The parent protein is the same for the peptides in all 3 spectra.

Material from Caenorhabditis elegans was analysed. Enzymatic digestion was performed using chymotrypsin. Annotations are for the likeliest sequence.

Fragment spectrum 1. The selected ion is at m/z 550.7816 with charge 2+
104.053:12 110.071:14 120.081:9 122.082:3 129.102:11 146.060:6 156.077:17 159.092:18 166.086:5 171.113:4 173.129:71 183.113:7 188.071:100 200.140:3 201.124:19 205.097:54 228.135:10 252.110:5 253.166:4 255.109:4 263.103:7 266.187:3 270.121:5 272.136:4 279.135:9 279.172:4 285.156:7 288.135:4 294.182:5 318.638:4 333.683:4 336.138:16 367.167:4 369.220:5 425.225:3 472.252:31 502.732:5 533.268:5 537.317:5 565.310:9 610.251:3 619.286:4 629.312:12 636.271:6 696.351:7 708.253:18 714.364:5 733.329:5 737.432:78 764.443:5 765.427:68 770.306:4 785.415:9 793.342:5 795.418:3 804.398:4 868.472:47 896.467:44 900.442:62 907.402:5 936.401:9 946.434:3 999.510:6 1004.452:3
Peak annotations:
104.053  immonium M
159.092  immonium W
173.129  a2
183.113  b2-H2O
201.124  b2
205.097  y1
272.136  int DR
285.156  b5²⁺
294.182  int PPV
333.683  b6²⁺
336.138  y2
425.225  int PPVM
472.252  b4
629.312  y5
737.432  a7
765.427  b7
785.415  y6
868.472  a8
896.467  b8
900.442  y7
999.510  y8
Ranking:
1. TVDRPPVMW [high]

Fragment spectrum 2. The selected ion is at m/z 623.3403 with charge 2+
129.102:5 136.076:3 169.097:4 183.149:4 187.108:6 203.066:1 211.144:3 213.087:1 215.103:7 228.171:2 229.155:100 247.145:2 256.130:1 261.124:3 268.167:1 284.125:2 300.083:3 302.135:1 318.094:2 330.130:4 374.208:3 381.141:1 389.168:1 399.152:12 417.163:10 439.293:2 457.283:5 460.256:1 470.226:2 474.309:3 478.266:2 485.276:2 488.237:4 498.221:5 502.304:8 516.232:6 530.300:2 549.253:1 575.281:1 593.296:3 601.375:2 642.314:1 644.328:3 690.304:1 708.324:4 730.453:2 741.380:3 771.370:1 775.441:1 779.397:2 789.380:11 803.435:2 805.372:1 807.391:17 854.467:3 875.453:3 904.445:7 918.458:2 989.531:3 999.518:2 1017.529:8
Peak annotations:
136.076  immonium Y
187.108  a2
203.066  int DS
211.144  y2-H2O
215.103  b2
228.171  int VK
229.155  y2
261.124  int YP
300.083  int DDS-H2O
302.135  a3
318.094  int DDS
330.130  b3
374.208  int YPL
389.168  a4
399.152  b4-H2O
417.163  b4
439.293  y4
478.266  int SVKY
488.237  a5
498.221  b5-H2O
502.304  int KYPL
516.232  b5
644.328  b6
730.453  y6
779.397  a7
789.380  b7-H2O
807.391  b7
904.445  b8
989.531  a9
999.518  b9-H2O
1017.529  b9
Ranking:
1. VDDSVKYPLPL [high]

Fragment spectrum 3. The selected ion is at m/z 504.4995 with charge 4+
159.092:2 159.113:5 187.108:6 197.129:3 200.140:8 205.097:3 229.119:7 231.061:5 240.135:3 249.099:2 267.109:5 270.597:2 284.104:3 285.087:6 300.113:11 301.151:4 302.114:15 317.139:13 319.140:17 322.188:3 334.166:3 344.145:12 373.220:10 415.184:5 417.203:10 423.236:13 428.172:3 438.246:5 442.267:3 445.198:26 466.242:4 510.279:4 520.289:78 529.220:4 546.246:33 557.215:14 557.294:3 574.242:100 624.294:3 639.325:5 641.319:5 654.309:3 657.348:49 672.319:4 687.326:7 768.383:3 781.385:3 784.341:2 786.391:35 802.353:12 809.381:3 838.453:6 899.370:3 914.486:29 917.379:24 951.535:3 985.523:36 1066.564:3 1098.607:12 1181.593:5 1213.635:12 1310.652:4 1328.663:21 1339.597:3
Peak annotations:
200.140  int AK
229.119  int LD
231.061  int DD
249.099  int EH-H2O
267.109  int EH
300.113  b2-NH3
317.139  b2
322.188  y2
344.145  int LDD
415.184  int DDLA
417.203  a3
423.236  y3
428.172  b3-NH3
442.267  int LAKE
445.198  b3
466.242  int AKEH
520.289  y4
546.246  a4
557.215  b4-NH3
574.242  b4
657.348  y5
687.326  b5
768.383  y6-H2O
784.341  b6-H2O
786.391  y6
802.353  b6
899.370  b7-H2O
914.486  y7
917.379  b7
985.523  y8
1098.607  y9
1213.635  y10
1310.652  y11-H2O
1328.663  y11
Ranking:
1. C(+57.02)RQELDDLAKEHPTRF [high]

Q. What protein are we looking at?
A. NADH-cytochrome b5 reductase (hpo-19, O16521).

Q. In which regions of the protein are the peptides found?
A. VDDSVKYPLPL (45-55), CRQELDDLAKEHPTRF (226-241), TVDRPPVMW (246-254).

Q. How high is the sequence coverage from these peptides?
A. They cover 12% of the protein, 36 of its 309 residues.